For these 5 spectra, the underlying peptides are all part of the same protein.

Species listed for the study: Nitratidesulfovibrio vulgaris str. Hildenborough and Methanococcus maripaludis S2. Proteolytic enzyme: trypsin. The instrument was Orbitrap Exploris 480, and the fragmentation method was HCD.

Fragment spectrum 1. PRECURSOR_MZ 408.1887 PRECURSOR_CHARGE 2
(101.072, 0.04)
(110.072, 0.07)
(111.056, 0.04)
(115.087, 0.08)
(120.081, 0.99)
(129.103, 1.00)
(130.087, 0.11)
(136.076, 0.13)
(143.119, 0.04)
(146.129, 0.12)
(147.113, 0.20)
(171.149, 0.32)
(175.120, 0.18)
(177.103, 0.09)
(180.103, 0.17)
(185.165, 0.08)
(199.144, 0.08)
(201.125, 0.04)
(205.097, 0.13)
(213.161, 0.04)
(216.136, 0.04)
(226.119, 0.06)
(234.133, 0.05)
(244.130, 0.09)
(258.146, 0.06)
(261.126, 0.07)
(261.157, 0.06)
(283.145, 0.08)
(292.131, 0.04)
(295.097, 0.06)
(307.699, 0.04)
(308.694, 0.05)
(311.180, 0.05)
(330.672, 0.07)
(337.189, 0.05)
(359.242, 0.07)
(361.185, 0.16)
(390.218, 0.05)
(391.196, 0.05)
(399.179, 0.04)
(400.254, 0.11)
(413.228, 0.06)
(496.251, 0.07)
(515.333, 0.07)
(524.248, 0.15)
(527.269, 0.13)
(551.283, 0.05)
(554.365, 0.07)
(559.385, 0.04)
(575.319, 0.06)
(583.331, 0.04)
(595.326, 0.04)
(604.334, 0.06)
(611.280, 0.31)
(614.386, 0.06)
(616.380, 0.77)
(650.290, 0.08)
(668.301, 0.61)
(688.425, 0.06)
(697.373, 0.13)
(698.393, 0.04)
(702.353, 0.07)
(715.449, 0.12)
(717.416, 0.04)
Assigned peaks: 175.120 y1 +R | 361.185 y3 +GE | 524.248 y4 +Y | 611.280 y5 +S | 668.301 y6 +G | 205.097 b2 +FG | 292.131 b3 +S | 650.290 y6-H2O | 177.103 a2 | 399.179 parent-H2O++ | 120.081 imm(F) | 136.076 imm(Y)
Match: FGSYGER
Match confidence: 99%
Next best: none close

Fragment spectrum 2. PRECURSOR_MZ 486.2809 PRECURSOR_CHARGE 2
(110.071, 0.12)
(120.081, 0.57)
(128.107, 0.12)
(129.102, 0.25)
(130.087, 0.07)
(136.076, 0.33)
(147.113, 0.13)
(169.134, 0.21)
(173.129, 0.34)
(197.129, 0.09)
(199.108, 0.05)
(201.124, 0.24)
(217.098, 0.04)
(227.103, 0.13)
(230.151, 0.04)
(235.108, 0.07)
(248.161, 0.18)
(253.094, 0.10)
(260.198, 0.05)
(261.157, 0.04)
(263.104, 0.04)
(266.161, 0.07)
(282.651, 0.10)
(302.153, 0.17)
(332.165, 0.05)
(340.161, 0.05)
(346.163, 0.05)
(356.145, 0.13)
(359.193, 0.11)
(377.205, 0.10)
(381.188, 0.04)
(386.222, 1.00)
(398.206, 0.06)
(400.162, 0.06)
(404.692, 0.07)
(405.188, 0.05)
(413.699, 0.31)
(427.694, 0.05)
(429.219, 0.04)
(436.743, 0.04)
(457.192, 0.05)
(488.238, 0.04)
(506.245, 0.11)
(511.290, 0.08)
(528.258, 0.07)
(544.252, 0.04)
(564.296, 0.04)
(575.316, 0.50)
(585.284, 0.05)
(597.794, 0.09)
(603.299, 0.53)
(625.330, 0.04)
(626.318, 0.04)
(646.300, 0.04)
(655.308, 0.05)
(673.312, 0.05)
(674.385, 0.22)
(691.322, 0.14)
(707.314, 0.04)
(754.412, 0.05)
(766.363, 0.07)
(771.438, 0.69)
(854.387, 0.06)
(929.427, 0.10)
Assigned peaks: 147.113 y1 +K | 261.157 y2 +N | 575.316 y5 +SNL | 674.385 y6 +V | 771.438 y7 +P | 386.222 y7++ | 436.743 y8++ +T | 201.124 b2 +VT | 129.102 y1-H2O | 130.087 y1-NH3 | 754.412 y7-NH3 | 173.129 a2 | 398.206 int(PVSN) | 511.290 int(PVSNL) | 625.330 int(PVSNLN)
Match: VTPVSNLNK
Match confidence: 99%
Next best: none close
Apparently also in the isolation window: FDHKYYPEETK/3 at m/z 486.23, with 248.161 y2 | 263.104 b2 | 377.205 y3 | 400.162 b3 | 506.245 y4 | 528.258 b4 | 603.299 y5 | 691.322 b5 | 766.363 y6 | 854.387 b6 | 929.427 y7

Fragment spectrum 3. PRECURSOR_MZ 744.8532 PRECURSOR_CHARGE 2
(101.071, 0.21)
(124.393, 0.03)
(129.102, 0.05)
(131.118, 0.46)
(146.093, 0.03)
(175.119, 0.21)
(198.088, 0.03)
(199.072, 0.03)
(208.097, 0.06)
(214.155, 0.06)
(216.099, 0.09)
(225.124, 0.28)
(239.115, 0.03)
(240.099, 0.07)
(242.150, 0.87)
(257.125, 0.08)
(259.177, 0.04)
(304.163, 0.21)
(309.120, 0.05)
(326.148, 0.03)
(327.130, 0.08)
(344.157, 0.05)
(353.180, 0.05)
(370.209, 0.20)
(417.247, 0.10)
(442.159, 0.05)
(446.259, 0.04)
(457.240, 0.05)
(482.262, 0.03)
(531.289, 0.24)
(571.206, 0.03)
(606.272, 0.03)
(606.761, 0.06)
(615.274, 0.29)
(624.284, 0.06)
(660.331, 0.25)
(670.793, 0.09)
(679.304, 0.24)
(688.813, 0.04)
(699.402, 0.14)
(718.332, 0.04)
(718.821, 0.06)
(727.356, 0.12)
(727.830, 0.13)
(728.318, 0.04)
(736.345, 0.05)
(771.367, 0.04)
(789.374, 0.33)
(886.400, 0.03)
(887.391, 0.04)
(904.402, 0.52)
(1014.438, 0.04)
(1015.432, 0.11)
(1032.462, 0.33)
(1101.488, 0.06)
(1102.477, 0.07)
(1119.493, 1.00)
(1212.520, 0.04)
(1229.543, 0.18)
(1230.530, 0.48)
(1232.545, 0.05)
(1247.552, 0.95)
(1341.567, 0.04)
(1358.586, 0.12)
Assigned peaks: 175.119 y1 +R | 304.163 y2 +E | 417.247 y3 +I | 531.289 y4 +N | 660.331 y5 +E | 789.374 y6 +E | 904.402 y7 +D | 1032.462 y8 +Q | 1119.493 y9 +S | 1247.552 y10 +Q | 624.284 y10++ | 242.150 b2 +LQ | 370.209 b3 +Q | 457.240 b4 +S | 771.367 y6-H2O | 886.400 y7-H2O | 1015.432 y8-NH3 | 1101.488 y9-H2O | 1102.477 y9-NH3 | 1229.543 y10-H2O | 1230.530 y10-NH3 | 615.274 y10-H2O++ | 1358.586 y11-NH3 | 679.304 y11-H2O++ | 225.124 b2-NH3 | 353.180 b3-NH3 | 214.155 a2 | 736.345 parent-NH3++ | 198.088 int(QS-H2O) | 216.099 int(QS) | 257.125 int(QQ) | 326.148 int(QQS-H2O) | 344.157 int(QQS) | 101.071 imm(Q)
Match: LQQSQDEENIER
Match confidence: 99%
Next best: none close

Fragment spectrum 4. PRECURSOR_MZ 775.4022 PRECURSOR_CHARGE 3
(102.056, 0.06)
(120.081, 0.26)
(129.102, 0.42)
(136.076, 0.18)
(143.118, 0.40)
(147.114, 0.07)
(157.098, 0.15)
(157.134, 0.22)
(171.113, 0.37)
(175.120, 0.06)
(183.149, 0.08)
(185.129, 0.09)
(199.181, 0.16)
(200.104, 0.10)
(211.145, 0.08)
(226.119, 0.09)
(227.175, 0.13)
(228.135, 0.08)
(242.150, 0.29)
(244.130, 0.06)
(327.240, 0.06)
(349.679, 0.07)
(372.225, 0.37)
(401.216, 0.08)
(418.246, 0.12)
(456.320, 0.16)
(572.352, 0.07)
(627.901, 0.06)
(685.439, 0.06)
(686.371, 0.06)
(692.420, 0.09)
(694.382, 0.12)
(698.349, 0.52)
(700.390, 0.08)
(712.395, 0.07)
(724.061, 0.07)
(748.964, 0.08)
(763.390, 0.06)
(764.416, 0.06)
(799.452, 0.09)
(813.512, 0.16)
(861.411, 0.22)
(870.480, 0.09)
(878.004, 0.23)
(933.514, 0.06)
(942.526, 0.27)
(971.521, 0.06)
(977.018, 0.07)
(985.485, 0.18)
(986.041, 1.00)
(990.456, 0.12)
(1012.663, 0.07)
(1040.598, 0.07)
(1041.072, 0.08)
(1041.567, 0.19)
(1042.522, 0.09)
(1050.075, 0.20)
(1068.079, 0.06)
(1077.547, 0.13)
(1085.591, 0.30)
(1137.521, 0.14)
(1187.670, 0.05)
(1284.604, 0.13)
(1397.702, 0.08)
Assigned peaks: 147.114 y1 +K | 372.225 y3 +PQ | 244.130 y4++ +D | 698.349 y6 +PN | 349.679 y6++ | 861.411 y7 +Y | 990.456 y8 +E | 1137.521 y9 +F | 1284.604 y10 +F | 763.390 y12++ +KL | 985.485 y16++ | 1077.547 y18++ +AI | 171.113 b2 +AV | 242.150 b3 +A | 1040.598 b10 | 1187.670 b11 +F | 129.102 y1-H2O | 143.118 a2 | 102.056 imm(E) | 120.081 imm(F) | 136.076 imm(Y)
Match: AVAIDTIDKLFFEYPNDPQK
Match confidence: 99%
Next best: none close
Apparently also in the isolation window: GVAQSEEEIEEIAKKIAVGAVR/3 at m/z 776.10, with 157.098 b2 | 175.120 y1 | 228.135 b3 | 572.352 y6 | 685.439 y7 | 1012.663 y10

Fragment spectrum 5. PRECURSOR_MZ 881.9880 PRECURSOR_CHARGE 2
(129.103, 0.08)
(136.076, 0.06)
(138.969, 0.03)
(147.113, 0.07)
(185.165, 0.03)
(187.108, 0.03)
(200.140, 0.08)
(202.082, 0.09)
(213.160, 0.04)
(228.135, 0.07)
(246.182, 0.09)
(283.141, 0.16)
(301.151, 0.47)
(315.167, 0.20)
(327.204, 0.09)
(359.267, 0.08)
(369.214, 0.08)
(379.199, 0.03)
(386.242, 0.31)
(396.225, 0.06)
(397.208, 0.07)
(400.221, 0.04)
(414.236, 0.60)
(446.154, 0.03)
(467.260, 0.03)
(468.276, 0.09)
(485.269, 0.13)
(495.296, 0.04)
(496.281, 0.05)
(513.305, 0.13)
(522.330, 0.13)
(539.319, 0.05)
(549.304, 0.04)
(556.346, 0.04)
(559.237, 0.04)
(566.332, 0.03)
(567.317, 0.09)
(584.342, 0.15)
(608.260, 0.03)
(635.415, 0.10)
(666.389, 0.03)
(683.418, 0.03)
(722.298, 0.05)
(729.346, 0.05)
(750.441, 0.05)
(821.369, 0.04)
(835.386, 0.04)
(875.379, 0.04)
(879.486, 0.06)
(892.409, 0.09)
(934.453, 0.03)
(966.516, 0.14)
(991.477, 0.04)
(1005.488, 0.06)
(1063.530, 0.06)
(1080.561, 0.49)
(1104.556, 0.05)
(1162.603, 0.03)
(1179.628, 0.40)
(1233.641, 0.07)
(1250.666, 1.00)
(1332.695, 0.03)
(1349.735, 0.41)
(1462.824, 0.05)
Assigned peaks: 147.113 y1 +K | 246.182 y2 +V | 359.267 y3 +I | 522.330 y4 +Y | 635.415 y5 +L | 750.441 y6 +D | 879.486 y7 +E | 966.516 y8 +S | 1080.561 y9 +N | 1179.628 y10 +V | 1250.666 y11 +A | 1349.735 y12 +V | 1462.824 y13 +L | 187.108 b2 +VS | 301.151 b3 +N | 414.236 b4 +L | 513.305 b5 +V | 584.342 b6 +A | 129.103 y1-H2O | 1063.530 y9-NH3 | 1162.603 y10-NH3 | 1233.641 y11-NH3 | 283.141 b3-H2O | 396.225 b4-H2O | 397.208 b4-NH3 | 495.296 b5-H2O | 496.281 b5-NH3 | 566.332 b6-H2O | 567.317 b6-NH3 | 666.389 b7-NH3 | 386.242 a4 | 556.346 a6 | 185.165 int(LV-CO) | 200.140 int(NL-CO) | 202.082 int(SN) | 213.160 int(LV) | 228.135 int(NL) | 315.167 int(SNL) | 327.204 int(NLV) | 446.154 int(NSED) | 136.076 imm(Y)
Match: VSNLVAVNSEDLYIVK
Match confidence: 99%
Next best: none close

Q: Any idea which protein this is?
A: Protein G-related albumin-binding (GA) module domain-containing protein (MMP0234, Q6M0N6, Methanococcus maripaludis).

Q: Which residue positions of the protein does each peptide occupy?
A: AVAIDTIDKLFFEYPNDPQK (64-83), LQQSQDEENIER (90-101), VTPVSNLNK (218-226), FGSYGER (328-334), VSNLVAVNSEDLYIVK (362-377).

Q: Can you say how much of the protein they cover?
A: Sequence coverage is 17% (64 of 382 residues).